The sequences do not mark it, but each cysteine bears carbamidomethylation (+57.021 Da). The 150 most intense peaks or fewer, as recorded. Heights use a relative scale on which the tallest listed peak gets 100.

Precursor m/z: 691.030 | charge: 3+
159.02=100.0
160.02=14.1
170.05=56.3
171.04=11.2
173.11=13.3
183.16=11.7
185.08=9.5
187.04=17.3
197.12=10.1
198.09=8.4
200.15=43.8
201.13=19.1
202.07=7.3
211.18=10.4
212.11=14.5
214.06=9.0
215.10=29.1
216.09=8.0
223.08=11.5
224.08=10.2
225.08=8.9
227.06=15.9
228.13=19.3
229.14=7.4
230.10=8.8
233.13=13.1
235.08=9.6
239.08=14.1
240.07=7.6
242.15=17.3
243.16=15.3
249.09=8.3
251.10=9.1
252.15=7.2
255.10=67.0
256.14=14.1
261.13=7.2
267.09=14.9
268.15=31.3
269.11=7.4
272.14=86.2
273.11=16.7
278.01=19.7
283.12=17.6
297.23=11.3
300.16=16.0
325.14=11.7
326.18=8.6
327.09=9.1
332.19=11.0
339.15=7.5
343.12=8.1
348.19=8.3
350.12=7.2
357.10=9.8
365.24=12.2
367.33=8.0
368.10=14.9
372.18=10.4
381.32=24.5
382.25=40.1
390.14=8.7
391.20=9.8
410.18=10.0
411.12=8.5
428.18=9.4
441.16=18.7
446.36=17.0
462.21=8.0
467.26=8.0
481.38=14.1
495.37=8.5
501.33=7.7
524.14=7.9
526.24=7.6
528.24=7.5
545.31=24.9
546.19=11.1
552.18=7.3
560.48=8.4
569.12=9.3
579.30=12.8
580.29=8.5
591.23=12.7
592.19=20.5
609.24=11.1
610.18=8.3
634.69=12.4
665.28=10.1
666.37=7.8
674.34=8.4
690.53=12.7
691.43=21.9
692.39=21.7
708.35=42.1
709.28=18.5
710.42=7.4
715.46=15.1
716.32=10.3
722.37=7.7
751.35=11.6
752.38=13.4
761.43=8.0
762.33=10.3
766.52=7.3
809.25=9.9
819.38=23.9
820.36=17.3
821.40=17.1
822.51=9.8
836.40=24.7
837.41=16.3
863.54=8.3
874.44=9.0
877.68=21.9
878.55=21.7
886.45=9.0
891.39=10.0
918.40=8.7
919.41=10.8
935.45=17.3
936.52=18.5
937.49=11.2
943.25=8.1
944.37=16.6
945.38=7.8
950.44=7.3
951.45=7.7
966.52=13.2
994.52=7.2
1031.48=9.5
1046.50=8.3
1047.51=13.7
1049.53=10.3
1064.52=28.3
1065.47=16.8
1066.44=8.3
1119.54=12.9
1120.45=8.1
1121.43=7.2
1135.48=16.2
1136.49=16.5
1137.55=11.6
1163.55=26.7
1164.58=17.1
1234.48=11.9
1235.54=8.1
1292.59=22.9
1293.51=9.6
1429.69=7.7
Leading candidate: WLQLTHEVEVQYYNIK[Label:13C(6)15N(2)]
P(correct): 99%
PTMs: a heavy SILAC label on K16; Molecular formula: C91[13C]6H143N21[15N]2O27; Precursor neutral mass: 2070.068 Da
Peak assignments: 159.02 is Imm-W, 268.15 is y(2), 272.14 is a(2), 300.16 is b(2), 365.24 is y(3)-NH3, 382.25 is y(3), 390.14 is b(6)++, 410.18 is b(3)-H2O, 428.18 is b(3), 528.24 is y(4)-NH3, 545.31 is y(4), 546.19 is y(4) M+1, 708.35 is y(5), 709.28 is y(5) M+1, 715.46 is y(11)++, 761.43 is b(6)-H2O, 762.33 is b(6)-NH3, 819.38 is y(6)-NH3, 836.40 is y(6), 837.41 is y(6) M+1, 886.45 is y(14)++, 891.39 is b(7)-NH3, 935.45 is y(7), 943.25 is y(15)++, 1064.52 is y(8), 1065.47 is y(8) M+1, 1136.49 is b(9), 1137.55 is b(9) M+1, 1163.55 is y(9), 1164.58 is y(9) M+1, 1292.59 is y(10), 1293.51 is y(10) M+1, 1429.69 is y(11)

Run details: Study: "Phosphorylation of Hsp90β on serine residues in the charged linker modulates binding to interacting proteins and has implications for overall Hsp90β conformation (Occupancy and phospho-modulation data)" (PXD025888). This one is from Homo sapiens. Acquired on Orbitrap Fusion. The fragment scans are low resolution (about ±0.5 m/z).